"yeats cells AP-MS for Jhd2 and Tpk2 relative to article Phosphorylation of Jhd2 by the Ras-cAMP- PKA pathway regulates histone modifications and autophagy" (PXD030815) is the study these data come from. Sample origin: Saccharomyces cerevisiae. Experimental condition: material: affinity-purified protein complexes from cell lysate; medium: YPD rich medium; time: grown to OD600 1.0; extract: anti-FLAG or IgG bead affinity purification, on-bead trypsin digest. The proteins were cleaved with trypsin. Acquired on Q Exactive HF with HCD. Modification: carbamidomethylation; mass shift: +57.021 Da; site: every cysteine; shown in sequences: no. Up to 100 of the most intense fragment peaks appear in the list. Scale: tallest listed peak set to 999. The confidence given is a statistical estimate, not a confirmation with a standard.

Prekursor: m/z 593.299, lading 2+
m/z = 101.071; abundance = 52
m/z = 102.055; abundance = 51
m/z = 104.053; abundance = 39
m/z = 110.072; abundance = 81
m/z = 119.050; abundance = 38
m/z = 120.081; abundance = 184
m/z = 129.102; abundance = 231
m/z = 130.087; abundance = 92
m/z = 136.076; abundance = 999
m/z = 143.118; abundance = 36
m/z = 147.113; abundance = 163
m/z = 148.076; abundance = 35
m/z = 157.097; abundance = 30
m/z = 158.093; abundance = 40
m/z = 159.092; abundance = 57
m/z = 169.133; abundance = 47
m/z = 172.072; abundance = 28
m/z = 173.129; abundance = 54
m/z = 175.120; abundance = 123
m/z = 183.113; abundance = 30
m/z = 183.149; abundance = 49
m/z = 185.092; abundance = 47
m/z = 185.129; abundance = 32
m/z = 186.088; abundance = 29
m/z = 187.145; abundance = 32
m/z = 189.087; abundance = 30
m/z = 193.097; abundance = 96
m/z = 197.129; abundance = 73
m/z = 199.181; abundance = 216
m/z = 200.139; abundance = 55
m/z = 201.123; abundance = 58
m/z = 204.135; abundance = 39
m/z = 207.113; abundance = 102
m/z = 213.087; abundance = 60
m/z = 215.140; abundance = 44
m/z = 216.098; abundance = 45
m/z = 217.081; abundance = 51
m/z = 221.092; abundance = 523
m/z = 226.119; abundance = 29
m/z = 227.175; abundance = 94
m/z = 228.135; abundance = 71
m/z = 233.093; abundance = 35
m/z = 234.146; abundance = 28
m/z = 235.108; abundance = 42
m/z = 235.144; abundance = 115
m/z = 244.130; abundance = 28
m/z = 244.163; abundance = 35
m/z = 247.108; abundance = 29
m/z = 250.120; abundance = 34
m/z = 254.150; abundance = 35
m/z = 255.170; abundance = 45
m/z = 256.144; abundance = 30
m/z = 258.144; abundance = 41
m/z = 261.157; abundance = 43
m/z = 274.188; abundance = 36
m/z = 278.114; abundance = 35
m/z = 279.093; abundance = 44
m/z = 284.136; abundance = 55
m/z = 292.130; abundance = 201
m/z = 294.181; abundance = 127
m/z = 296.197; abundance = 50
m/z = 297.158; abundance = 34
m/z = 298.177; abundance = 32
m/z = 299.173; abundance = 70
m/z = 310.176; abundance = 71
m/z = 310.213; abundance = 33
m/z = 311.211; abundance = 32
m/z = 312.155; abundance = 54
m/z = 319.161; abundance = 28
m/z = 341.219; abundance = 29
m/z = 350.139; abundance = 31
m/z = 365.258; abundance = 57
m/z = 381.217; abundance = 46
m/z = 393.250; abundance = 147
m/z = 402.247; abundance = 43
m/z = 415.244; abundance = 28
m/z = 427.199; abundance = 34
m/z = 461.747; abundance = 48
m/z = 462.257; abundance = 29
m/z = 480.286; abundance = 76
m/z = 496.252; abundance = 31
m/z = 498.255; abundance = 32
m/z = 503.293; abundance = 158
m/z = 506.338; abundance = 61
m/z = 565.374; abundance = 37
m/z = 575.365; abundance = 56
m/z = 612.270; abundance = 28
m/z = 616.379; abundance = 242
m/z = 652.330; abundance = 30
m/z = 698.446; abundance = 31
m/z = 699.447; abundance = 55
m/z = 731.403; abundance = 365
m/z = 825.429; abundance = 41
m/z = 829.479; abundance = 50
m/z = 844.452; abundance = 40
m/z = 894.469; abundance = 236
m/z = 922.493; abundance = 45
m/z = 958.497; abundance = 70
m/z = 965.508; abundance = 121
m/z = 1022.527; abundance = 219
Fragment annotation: 101.071 imm. Q; 136.076 imm. Y; 158.093 y1-NH3; 175.120 y1; 187.145 int. LT-CO; 193.097 a2; 197.129 int. LT-H2O; 200.139 int. QV-CO; 207.113 int. AY-CO; 215.140 int. LT; 221.092 b2; 228.135 int. QV; 235.108 int. AY; 274.188 y2; 292.130 b3; 402.247 y3; 503.293 y4; 616.379 y5; 731.403 y6; 894.469 y7; 965.508 y8; 1022.527 y9
Candidates: {"YGAYDLTQVR": 0.99}
PTMs: none | Elemental formula: C53H80N14O17 | Intensity explained: 48% | Bonds covered: 9 of 9 | Protein: tRNA(Thr) (cytosine(32)-N(3))-methyltransferase (ABP140, Q08641) | Specificity: one end was not made by the enzyme | Stretches of unproven order: none